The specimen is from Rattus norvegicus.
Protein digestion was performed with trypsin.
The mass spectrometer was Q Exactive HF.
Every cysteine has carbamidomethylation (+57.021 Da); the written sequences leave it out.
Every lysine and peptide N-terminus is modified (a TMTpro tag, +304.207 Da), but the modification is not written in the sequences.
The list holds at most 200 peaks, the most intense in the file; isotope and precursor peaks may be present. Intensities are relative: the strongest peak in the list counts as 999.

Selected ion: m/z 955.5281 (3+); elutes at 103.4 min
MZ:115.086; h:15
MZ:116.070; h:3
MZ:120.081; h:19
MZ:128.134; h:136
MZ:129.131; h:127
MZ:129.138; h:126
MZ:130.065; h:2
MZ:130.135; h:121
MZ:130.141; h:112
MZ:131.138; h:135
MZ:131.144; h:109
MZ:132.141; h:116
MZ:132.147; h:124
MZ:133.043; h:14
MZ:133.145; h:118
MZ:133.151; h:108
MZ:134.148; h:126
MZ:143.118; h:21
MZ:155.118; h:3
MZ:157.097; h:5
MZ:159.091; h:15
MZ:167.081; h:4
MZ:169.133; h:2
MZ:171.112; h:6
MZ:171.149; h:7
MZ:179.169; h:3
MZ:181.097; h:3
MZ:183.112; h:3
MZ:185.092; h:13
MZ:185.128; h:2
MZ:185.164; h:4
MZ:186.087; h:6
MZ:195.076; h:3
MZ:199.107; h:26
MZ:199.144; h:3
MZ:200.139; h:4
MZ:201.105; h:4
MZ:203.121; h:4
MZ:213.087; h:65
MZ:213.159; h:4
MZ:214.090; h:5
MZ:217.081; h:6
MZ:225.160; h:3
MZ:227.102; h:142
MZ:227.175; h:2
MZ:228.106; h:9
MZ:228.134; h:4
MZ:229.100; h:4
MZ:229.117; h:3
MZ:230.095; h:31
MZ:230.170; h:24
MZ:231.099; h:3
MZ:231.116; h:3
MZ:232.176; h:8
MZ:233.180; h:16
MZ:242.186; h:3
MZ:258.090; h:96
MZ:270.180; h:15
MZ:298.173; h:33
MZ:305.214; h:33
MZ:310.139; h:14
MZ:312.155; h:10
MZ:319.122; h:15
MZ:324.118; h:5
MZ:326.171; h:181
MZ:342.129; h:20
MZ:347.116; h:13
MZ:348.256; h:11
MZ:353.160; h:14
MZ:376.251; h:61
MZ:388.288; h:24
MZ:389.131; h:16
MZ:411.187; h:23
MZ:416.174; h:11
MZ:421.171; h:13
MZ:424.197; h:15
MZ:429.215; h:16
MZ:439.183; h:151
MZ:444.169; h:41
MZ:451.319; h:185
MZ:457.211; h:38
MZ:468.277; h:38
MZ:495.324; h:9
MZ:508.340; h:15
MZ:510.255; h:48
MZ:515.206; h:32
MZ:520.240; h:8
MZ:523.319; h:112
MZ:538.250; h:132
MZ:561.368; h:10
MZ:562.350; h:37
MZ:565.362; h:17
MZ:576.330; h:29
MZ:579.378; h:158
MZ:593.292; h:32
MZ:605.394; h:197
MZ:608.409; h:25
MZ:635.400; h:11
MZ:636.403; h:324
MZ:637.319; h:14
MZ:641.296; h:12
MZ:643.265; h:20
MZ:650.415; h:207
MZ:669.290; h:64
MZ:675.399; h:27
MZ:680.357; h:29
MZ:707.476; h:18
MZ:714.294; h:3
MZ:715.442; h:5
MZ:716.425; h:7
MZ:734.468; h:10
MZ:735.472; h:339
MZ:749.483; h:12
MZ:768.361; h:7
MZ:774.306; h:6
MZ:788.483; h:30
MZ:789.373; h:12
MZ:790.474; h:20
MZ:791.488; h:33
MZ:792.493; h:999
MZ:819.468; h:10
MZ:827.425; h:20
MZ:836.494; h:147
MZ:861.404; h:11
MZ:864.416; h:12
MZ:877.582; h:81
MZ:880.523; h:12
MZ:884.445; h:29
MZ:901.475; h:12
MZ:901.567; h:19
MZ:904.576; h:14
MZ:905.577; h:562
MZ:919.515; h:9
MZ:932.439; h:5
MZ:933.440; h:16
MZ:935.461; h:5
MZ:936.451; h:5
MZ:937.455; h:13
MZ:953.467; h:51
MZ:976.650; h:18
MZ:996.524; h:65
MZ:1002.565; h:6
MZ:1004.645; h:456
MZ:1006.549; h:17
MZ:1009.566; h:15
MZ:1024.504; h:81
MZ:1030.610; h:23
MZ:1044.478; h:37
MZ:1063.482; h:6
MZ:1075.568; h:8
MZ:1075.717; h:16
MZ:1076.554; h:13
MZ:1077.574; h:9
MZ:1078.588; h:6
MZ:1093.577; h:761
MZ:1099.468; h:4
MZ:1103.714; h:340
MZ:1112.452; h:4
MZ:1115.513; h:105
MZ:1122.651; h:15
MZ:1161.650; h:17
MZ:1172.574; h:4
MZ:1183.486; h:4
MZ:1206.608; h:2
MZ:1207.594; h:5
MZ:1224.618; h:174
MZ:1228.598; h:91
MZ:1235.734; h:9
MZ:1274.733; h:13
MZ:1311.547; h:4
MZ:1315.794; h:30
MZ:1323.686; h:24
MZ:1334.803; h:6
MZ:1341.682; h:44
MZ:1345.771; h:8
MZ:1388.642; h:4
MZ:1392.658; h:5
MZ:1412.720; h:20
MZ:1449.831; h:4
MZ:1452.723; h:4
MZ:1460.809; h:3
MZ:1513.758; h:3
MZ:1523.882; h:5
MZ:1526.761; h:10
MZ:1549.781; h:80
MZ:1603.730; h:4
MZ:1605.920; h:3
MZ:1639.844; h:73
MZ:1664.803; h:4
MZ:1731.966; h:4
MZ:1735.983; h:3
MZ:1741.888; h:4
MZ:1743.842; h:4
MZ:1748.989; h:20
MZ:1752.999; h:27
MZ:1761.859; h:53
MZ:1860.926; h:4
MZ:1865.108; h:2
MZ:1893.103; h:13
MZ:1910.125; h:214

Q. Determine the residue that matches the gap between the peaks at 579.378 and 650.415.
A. The difference is 71.037, which corresponds to alanine (A), residue mass 71.037.

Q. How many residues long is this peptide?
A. 20 amino acid residues.

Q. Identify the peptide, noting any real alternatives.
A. AFLVGIVVPDPEVMPCWAQK [99%]

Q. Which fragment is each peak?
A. 792.493 b5+; 1093.577 y6+; 905.577 b6+; 1004.645 b7+; 1103.714 b8+; 735.472 b4+; 636.403 b3+; 650.415 y3+; 451.319 y1+; 326.171 int(PEV); 1224.618 y7+; 579.378 y2+; 439.183 int(PDPE); 836.494 y4+; 227.102 int(PE); 128.134 reporter; 131.138 reporter; 538.250 int(PDPEV); 129.131 reporter; 129.138 reporter; 134.148 reporter; 132.147 reporter; 130.135 reporter; 133.145 reporter; 132.141 reporter; 130.141 reporter; 523.319 b2+; 131.144 reporter; 133.151 reporter; 258.090 int(PC); 877.582 a6+; 1549.781 y10+; 996.524 y5+; 213.087 int(PD); 669.290 int(PDPEVM); 376.251 b1+; 1761.859 y12+; 444.169 int(PCW); 457.211 int(PEVM); 562.350 y2-NH3+; 305.214 intact tag; 515.206 int(PCWA); 230.095 int(PC-CO); 1315.794 b10+; 199.107 int(PE-CO); 608.409 a3+; 1323.686 y8+; 143.118 int(GI-CO); 643.265 int(PCWAQ); 342.129 int(DPE); 120.081 immonium F; 707.476 a4+; 976.650 a7+; 1075.717 a8+; 389.131 int(MPC); 159.091 immonium W; 319.122 int(CW-CO); 270.180 int(LVG); 133.043 immonium C(cam); 310.139 int(PDP); 1076.554 y6-NH3+; 185.092 int(PD-CO); 347.116 int(CW); 348.256 a1+; 561.368 y2-H2O+; 819.468 y4-NH3+; 312.155 int(VPD); 228.106 int(PE) isotope; 495.324 a2+; 171.149 int(VV-CO); 171.112 int(GI); 324.118 int(DPE-H2O); 1207.594 y7-NH3+; 157.097 int(VG); 214.090 int(PD) isotope; 1523.882 b12-H2O+; 229.100 int(MP); 1860.926 y13+; 1452.723 y9+; 185.164 int(LV-CO); 1664.803 y11+; 213.159 int(LV); 201.105 int(MP-CO); 203.121 int(VM-CO); 1743.842 y12-H2O+; 231.116 int(VM); 199.144 int(VV); 229.117 int(EV); 231.099 int(PC-CO) isotope; 714.294 int(PEVMPC)

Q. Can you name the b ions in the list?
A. b1, b2, b3, b4, b5, b6, b7, b8 and b10.

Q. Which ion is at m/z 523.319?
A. mz=523.319; ion=b2+; description=the first 2 residues (AF), charge 1+

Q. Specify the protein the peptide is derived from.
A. Long-chain-fatty-acid--CoA ligase 6 (Acsl6, P33124), residues 595 to 614.

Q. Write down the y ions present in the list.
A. y1, y2, y3, y4, y5, y6, y7, y8, y9, y10, y11, y12 and y13.